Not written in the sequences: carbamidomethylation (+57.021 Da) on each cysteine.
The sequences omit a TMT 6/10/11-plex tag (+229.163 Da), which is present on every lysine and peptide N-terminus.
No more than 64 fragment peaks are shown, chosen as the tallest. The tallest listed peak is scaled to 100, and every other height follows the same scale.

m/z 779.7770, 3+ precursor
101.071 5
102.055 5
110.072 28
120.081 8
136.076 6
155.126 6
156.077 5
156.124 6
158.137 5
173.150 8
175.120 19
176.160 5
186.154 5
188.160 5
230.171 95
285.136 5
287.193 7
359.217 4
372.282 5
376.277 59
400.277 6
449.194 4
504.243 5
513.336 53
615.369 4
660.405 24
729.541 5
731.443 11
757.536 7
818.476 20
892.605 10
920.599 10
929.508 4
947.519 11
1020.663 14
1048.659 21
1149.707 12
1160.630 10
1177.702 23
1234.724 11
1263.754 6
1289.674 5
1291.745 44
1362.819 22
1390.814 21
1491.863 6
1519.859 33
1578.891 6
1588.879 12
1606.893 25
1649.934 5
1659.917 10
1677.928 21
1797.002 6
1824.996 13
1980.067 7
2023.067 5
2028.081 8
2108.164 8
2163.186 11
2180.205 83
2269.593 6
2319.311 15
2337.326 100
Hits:
  GLKYQEGGVESAFHK - confident
PTMs: only the fixed ones
Chemical formula: C98[13C]12H172N23[15N]3O29
Explained intensity: 78%
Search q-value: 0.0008
Protein match: Macrophage-capping protein (CAPG, P40121)
Species: Homo sapiens
Neutral mass: 2336.309 Da
Interpreted peaks:
* 101.071 = imm Q
* 102.055 = imm E
* 110.072 = imm H
* 120.081 = imm F
* 136.076 = imm Y
* 230.171 = tag ion
* 285.136 = FH internal
* 287.193 = b1
* 372.282 = a2
* 376.277 = y1
* 400.277 = b2
* 513.336 = y2
* 660.405 = y3
* 729.541 = a3
* 731.443 = y4
* 757.536 = b3
* 818.476 = y5
* 892.605 = a4
* 920.599 = b4
* 929.508 = y6-H2O
* 947.519 = y6
* 1020.663 = a5
* 1048.659 = b5
* 1149.707 = a6
* 1160.630 = y9
* 1177.702 = b6
* 1234.724 = b7
* 1263.754 = a8
* 1289.674 = y10
* 1291.745 = b8
* 1362.819 = a9
* 1390.814 = b9
* 1491.863 = a10
* 1519.859 = b10
* 1578.891 = a11
* 1588.879 = b11-H2O
* 1606.893 = b11
* 1649.934 = a12
* 1659.917 = b12-H2O
* 1677.928 = b12
* 1797.002 = a13
* 1824.996 = b13
* 2337.326 = parent

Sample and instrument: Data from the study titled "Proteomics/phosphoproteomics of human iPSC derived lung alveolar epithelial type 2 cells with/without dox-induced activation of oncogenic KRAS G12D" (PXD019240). Sampled organism(s): Homo sapiens. Sample conditions: strain: iPSC line with NKX2-1 GFP and SFTPC tdTomato reporters; material: iPSC-derived alveolar epithelial type 2 cells; genotype: doxycycline-inducible KRAS G12D in AAVS1; extract: whole proteome; tmt mix: doxycycline vs vehicle. Proteolytic enzyme: trypsin. Mass spectrometer: Q Exactive HF-X. The software merged each recognised isotope cluster into one peak at charge 1.